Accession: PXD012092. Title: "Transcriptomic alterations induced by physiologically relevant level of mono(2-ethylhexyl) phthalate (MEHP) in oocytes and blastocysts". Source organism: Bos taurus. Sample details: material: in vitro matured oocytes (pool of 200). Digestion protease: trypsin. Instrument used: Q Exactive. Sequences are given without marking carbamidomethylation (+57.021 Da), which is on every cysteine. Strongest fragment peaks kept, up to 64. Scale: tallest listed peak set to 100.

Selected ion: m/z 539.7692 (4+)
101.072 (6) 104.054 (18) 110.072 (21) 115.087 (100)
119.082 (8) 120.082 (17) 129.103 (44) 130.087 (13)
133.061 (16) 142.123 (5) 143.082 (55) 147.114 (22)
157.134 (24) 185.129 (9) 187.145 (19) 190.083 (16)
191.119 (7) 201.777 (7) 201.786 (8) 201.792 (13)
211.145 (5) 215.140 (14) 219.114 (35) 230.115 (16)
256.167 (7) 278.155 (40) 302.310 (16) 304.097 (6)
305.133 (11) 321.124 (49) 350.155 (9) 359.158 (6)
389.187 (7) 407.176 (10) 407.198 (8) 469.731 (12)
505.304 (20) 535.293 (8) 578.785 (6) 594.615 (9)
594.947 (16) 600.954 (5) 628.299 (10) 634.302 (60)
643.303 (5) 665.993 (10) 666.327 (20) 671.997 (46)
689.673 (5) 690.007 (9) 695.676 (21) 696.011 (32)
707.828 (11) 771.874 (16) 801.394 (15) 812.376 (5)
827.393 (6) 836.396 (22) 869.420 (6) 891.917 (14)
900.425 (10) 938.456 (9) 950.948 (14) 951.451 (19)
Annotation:
115.087: a2
634.302: y15+++
143.082: b2
671.997: y16+++
129.103: y1-H2O
278.155: y2
219.114: internal-FA
696.011: y17+++ isotope
157.134: internal-AL-CO
147.114: y1
836.396: y13++
695.676: y17+++
110.072: immonium H
187.145: internal-LT-CO
951.451: y15++ isotope
104.054: immonium M
120.082: immonium F
230.115: internal-TQ
771.874: y12++
801.394: y6
891.917: y14-NH3++
950.948: y15++
215.140: internal-LT
130.087: y1-NH3
469.731: y7++
707.828: y11++
900.425: y14++
185.129: internal-AL
938.456: y7
535.293: y4
407.198: y3
256.167: b3
389.187: y3-H2O
191.119: internal-FA-CO
827.393: y13-H2O++
578.785: y9++
359.158: internal-TQE
101.072: immonium Q
643.303: y10++
Call: AALTQEKEEFAHEHKEMK
Estimated confidence: near certain
Protein match: Malic enzyme (ME1, A0A3Q1MWC7)
Position in protein: 342-359
Taxon: Bos taurus
Precursor neutral mass: 2155.048 Da
Order not fixed by the main ion series: F10-A11, E13-H14